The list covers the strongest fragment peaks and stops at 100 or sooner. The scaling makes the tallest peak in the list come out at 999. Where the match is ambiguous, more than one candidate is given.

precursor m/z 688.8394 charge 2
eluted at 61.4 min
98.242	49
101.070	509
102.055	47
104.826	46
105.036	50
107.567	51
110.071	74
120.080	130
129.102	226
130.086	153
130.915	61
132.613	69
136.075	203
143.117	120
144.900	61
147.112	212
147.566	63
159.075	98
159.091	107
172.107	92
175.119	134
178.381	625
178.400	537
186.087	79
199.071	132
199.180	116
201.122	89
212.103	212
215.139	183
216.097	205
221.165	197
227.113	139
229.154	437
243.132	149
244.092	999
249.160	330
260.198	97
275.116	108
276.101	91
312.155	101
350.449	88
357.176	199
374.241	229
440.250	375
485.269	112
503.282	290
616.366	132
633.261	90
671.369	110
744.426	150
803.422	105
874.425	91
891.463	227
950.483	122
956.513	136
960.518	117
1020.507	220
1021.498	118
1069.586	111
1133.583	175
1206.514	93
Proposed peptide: (+57.02)-ADLEM(+15.99)QIENLK (likely)
Measured neutral mass: 1375.664 Da
Peak identities: 244.092 (b2) | 101.070 (a1) | 503.282 (y4) | 374.241 (y3) | 891.463 (y7) | 129.102 (y1-18) | 1020.507 (y8) | 147.112 (y1) | 216.097 (a2) | 357.176 (b3) | 1133.583 (y9) | 130.086 (y1-17) | 744.426 (y6) | 616.366 (y5) | 485.269 (y4-18) | 1069.586 (y9-64) | 260.198 (y2) | 874.425 (y7-17) | 633.261 (b5) | 102.055 (E immonium)

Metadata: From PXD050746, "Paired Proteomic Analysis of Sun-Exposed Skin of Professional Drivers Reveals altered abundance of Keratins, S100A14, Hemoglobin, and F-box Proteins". Sample origin: Homo sapiens. Experimental condition: material: facial skin (microdermabrasion sample). Enzyme: trypsin. The instrument in this experiment was Orbitrap Fusion Lumos; ions were fragmented by HCD.